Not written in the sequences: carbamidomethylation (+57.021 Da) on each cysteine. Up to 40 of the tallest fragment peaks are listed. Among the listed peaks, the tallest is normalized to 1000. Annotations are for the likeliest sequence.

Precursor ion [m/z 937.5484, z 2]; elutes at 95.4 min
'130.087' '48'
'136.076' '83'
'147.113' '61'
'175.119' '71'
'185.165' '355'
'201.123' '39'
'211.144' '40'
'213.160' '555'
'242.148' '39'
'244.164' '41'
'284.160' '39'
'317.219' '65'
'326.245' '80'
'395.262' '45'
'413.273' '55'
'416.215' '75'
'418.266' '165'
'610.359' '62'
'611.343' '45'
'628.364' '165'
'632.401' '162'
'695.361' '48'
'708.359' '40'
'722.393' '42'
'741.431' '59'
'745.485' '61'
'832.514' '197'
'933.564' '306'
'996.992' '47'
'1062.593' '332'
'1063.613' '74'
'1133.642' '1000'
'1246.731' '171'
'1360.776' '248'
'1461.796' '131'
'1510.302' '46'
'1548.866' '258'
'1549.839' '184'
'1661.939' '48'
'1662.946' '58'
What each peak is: y1-NH3 at 130.087, y1 at 147.113, a2 at 185.165, internal-IS at 201.123, b2 at 213.160, y3 at 317.219, b3 at 326.245, b4-H2O at 395.262, b4 at 413.273, internal-ISTN at 416.215, y4 at 418.266, b6-H2O at 610.359, b6-NH3 at 611.343, b6 at 628.364, y6 at 632.401, y14-H2O++ at 722.393, y7 at 745.485, y8 at 832.514, y9 at 933.564, y10 at 1062.593, y11 at 1133.642, y12 at 1246.731, y13 at 1360.776, y14 at 1461.796, y15 at 1548.866, y16 at 1661.939, y16 isotope at 1662.946
Best hit: VIISTNIAETSITITGIK
Conf.: 0.99
Not ruled out: nothing close
Molecular formula: C83H148N20O28
Calculated monoisotopic mass: 1873.0772 Da
Matched intensity: 86%
Backbone bonds with an ion: 14 of 17
From protein: ATP-dependent RNA helicase DHX33 (DHX33, Q9H6R0)
Residues: 350-367
Organism: Homo sapiens
Order taken from the database: V1-I2, T13-I14, G16-I17

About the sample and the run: This one is from Homo sapiens. Recorded for this sample: method: label-free. Protein cleavage by trypsin. Fragmentation method: HCD.